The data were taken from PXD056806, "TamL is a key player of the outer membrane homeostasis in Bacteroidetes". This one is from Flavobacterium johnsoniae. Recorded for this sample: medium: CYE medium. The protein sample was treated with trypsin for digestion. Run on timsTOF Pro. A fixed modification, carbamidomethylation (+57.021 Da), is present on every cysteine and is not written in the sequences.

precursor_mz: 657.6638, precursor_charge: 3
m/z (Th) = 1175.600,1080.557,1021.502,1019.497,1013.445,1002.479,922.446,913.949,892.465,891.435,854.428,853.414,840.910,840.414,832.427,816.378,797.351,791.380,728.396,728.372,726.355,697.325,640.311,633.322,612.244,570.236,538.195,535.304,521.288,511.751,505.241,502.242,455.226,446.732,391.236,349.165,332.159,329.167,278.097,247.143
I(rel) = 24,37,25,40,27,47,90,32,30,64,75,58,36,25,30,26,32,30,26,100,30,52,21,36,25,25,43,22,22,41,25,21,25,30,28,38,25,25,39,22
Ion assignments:
| m/z | ion |
|---|---|
| 391.236 | y3 |
| 329.167 | y5++ |
| 728.372 | y6 |
| 891.435 | y7 |
| 1019.497 | y8 |
| 1175.600 | y10 |
| 840.414 | y16++ |
| 640.311 | b6 |
| 697.325 | b7 |
| 349.165 | b7++ |
| 853.414 | b9 |
| 1080.557 | b11 |
| 726.355 | b14++ |
| 1002.479 | y8-NH3 |
| 332.159 | b3-NH3 |
| 840.910 | y16++ 13C |
Call: KYGGAYGVGVQYAHEMLK
Posterior probability: 0.99
Precursor mass error: -1.2 ppm
Bond coverage: 11 of 17
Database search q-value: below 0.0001
Stretches of unproven order: K1-Y2, G3-Y6, M16-K18